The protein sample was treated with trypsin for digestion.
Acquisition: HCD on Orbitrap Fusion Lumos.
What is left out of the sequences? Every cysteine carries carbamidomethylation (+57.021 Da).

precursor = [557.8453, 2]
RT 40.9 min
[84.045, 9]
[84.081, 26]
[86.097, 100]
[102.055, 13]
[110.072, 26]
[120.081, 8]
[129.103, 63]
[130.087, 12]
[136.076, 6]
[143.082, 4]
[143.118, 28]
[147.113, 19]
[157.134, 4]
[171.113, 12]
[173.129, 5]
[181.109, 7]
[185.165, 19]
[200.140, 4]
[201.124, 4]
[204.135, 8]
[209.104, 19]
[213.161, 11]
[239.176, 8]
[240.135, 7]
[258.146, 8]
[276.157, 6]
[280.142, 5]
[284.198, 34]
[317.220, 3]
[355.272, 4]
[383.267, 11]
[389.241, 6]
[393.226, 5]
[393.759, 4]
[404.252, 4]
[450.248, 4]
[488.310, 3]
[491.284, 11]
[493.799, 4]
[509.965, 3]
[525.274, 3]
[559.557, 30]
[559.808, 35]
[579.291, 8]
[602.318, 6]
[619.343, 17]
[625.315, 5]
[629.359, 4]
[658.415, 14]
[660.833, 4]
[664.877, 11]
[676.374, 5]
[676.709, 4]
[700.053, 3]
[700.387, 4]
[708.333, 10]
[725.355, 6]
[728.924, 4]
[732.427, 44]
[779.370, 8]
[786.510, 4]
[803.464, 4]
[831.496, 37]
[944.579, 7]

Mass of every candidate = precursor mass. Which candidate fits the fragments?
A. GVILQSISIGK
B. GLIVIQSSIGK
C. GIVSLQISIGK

B

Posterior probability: 0.99
Matched peaks: 147.113 = y1; 204.135 = y2; 317.220 = y3; 404.252 = y4; 491.284 = y5; 619.343 = y6; 732.427 = y7; 831.496 = y8; 944.579 = y9; 171.113 = b2; 284.198 = b3; 383.267 = b4; 129.103 = y1-18; 130.087 = y1-17; 602.318 = y6-17; 143.118 = a2; 355.272 = a4; 173.129 = internal-SI-28; 185.165 = internal-IV-28; 201.124 = internal-SI; 213.161 = internal-IV; 240.135 = internal-SIG-18; 258.146 = internal-SIG; 84.045 = Imm-Q-17; 84.081 = Imm-K-17; 86.097 = Imm-L/I